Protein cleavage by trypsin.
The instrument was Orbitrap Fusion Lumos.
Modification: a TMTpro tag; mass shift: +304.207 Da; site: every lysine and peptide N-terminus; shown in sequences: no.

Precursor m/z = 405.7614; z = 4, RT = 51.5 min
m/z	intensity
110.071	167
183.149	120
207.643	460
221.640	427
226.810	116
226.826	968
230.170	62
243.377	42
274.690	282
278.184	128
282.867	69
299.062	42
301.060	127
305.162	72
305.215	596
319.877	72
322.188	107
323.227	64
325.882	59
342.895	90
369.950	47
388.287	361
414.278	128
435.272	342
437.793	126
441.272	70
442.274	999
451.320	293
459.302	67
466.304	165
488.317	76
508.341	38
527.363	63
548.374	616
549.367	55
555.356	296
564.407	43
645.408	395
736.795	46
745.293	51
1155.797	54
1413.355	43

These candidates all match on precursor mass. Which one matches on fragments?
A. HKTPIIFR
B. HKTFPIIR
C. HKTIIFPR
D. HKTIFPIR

Option A, HKTPIIFR. Matched b and y ions per candidate: 8 for A, 6 for B, 6 for C and 6 for D.

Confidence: 0.95
Assigned peaks:
322.188 y(2)
435.272 y(3)
645.408 y(5)
442.274 b(1)
221.640 b(1)²⁺
437.793 b(2)²⁺
488.317 b(3)²⁺
325.882 b(3)³⁺
305.162 y(2)-NH3
414.278 a(1)
110.071 imm H
305.215 cleaved tag